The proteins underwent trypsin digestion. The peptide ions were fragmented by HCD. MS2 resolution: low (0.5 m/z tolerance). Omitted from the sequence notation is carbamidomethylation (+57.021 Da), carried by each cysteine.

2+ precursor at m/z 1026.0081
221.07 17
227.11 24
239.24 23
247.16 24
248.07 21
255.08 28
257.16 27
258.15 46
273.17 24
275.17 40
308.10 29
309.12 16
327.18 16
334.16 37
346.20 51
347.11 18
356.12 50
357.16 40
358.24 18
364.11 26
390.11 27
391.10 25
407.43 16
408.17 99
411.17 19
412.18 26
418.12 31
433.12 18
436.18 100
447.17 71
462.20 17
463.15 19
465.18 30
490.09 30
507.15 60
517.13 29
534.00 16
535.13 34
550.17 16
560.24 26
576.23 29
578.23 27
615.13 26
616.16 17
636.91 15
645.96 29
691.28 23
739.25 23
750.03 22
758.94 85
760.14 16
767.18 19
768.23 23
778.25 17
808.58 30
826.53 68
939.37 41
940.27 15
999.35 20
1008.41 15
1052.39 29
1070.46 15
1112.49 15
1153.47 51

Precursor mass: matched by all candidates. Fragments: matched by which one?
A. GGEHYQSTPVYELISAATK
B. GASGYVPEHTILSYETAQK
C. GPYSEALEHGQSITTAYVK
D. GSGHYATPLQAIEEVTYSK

It's B: GASGYVPEHTILSYETAQK. Matched fragment ions of the b and y series: 3 for A, 17 for B, 2 for C and 1 for D.

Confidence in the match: near certain, 99%
Marked peaks: b4-H2O (255.08) | y2-H2O (257.16) | b4 (273.17) | y2 (275.17) | y3 (346.20) | b5-H2O (418.12) | b5 (436.18) | y4 (447.17) | a6 (507.15) | b6-H2O (517.13) | b6 (535.13) | y5 (576.23) | y11^2 (645.96) | y6 (739.25) | y13^2 (758.94) | y14^2 (808.58) | y7 (826.53) | y8 (939.37) | y8 M+1 (940.27) | b10 (999.35) | y9 (1052.39) | b11 (1112.49) | y10 (1153.47)